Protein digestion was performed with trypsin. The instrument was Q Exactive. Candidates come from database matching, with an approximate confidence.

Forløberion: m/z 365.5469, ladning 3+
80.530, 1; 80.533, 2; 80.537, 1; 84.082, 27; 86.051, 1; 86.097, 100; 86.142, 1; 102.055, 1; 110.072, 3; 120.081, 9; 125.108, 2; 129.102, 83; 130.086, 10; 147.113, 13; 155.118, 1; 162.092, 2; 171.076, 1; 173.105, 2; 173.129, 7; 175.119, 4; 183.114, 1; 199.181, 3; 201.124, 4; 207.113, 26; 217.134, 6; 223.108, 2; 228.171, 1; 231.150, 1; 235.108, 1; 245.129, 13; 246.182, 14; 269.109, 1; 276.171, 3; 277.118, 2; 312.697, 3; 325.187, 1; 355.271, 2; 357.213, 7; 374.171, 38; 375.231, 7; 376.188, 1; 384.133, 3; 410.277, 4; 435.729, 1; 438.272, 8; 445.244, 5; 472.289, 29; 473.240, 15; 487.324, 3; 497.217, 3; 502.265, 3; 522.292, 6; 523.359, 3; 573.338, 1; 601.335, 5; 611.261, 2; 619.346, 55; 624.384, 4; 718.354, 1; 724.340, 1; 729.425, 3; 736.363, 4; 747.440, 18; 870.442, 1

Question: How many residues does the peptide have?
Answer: The peptide is 9 residues long.

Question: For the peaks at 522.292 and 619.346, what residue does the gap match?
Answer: The peaks are 97.054 apart, matching proline (P) with residue mass 97.053.

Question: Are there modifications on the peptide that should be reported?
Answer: No, none to report.

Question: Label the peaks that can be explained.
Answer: 147.113: y1 +K; 246.182: y2 +V; 522.292: y4 +FE; 619.346: y5 +P; 747.440: y6 +K; 201.124: b2 +LS; 573.338: b5 +FKP; 129.102: y1-H2O; 130.086: y1-NH3; 228.171: y2-H2O; 357.213: y3-H2O; 601.335: y5-H2O; 729.425: y6-H2O; 183.114: b2-H2O; 173.129: a2; 207.113: int. SF-CO; 217.134: int. PF-CO; 235.108: int. SF; 245.129: int. PF; 276.171: int. FK; 277.118: int. FE; 374.171: int. PFE; 376.188: int. FEV; 473.240: int. PFEV; 502.265: int. KPFE; 84.082: imm K-NH3; 86.097: imm L/I; 102.055: imm E; 120.081: imm F

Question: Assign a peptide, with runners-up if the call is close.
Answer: LSFKPFEVK 99%

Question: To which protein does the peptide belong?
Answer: Alpha-mannosidase (FUT82_03790, A0AAE6ISU0, Treponema phagedenis), residues 1026 to 1034; the same sequence is also encoded elsewhere (other genes: 1).